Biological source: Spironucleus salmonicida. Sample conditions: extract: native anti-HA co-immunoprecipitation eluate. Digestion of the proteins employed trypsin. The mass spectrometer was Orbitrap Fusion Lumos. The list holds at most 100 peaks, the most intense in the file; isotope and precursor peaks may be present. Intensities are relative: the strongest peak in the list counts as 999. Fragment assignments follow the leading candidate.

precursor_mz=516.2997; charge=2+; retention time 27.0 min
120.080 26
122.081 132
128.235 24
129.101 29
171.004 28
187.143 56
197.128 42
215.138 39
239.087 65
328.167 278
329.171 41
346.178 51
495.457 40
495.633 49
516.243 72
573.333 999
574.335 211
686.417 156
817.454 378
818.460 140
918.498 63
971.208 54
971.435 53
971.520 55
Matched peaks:
ion	m/z
y5	573.333
y6	686.417
y7	817.454
y8	918.498
b2	215.138
b3	346.178
b2-H2O	197.128
b3-H2O	328.167
a2	187.143
b3-H2O iso1	329.171
y5 iso1	574.335
y7 iso1	818.460
First choice: ITMIPTISR
Reliability: 0.99
Calculated mass: 1030.5845 Da
Precursor mass error: +0.3 ppm
Matched intensity: 80%
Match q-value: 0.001
Species: Spironucleus salmonicida
Residues whose order the peaks leave open: P5-R9